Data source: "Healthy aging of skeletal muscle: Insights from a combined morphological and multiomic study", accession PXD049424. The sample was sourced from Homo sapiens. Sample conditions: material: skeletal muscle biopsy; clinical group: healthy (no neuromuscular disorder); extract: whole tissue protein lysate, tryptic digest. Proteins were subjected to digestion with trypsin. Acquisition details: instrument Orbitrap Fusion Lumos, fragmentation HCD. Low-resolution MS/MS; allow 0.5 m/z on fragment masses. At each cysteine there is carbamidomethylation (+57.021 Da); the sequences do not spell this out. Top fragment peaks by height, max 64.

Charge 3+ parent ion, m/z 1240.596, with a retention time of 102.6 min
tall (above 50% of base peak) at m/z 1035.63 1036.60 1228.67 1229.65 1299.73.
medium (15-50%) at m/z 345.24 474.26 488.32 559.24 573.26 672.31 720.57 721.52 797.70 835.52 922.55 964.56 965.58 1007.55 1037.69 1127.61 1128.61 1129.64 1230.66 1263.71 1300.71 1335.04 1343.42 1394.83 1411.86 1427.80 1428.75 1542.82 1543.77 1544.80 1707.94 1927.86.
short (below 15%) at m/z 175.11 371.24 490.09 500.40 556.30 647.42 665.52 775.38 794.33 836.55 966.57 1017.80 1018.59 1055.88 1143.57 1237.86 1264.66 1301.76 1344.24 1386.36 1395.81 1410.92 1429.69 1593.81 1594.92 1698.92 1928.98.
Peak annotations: {"y1 +R": 175.11, "y3 +GL": 345.24, "y4 +E": 474.26, "y6 +FV": 720.57, "y7 +D": 835.52, "y8 +E": 964.56, "y9 +Y": 1127.61, "y10 +T": 1228.67, "y11 +A": 1299.73, "y12 +Q": 1427.80, "y13 +D": 1542.82, "y14 +K(+27.99)": 1698.92, "y17++ +SNN": 1007.55, "y17+++": 672.31, "y23++": 1343.42, "b3 +KIE": 371.24, "b5 +FE": 647.42, "b6 +Q": 775.38, "b7 +F": 922.55, "b8 +L": 1035.63, "b10 +PM": 1263.71, "b11 +M": 1394.83, "b13 +QA": 1593.81, "b13++": 797.70, "y5-NH3": 556.30, "b4-H2O": 500.40, "b8-NH3": 1018.59, "b21-H2O++": 1237.86, "b29-H2O++": 1707.94, "y6 iso1": 721.52, "y7 iso1": 836.55, "y9 iso1": 1128.61, "y10 iso1": 1229.65, "b10 iso1": 1264.66, "y11 iso1": 1300.71, "b11 iso1": 1395.81, "y12 iso1": 1428.75, "y13 iso1": 1543.77, "b13 iso1": 1594.92}
Best match: KIEFEQFLPMMQAISNNK(+27.99)DQATYEDFVEGLR
Assignment confidence: moderate, 65%
Lower-ranked matches: KIEFEQFLPMMQAIS(+27.99)NNKDQATYEDFVEGLR (very weak, 25%)
The site of the modification is ambiguous.
Measured neutral mass: 3718.766 Da